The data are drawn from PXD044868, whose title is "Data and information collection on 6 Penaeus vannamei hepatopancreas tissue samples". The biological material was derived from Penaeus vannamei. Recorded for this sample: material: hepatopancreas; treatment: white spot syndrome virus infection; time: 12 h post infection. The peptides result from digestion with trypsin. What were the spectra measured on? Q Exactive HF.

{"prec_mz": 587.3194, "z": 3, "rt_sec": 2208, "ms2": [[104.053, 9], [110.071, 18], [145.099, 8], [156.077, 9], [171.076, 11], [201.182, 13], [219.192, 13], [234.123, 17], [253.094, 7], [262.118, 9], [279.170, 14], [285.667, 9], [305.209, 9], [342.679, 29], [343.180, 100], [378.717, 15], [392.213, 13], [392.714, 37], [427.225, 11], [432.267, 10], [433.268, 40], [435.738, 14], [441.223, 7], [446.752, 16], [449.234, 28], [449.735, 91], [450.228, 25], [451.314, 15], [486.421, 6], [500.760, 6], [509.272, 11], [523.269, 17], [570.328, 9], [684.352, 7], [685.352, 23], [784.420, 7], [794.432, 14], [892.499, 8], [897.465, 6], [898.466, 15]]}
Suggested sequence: (+304.21)-QVFDMPSEAK(+304.21) (confidence 0.90)
Formula: C64[13C]14H126N18[15N]2O23S; Backbone bonds with an ion: 3 of 9; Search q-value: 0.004; Measured neutral mass: 1758.936 Da; Residues whose order the peaks leave open: V2-D4, M5-A9
Peak assignments:
451.314	y1
433.268	b1
794.432	b4
104.053	imm. M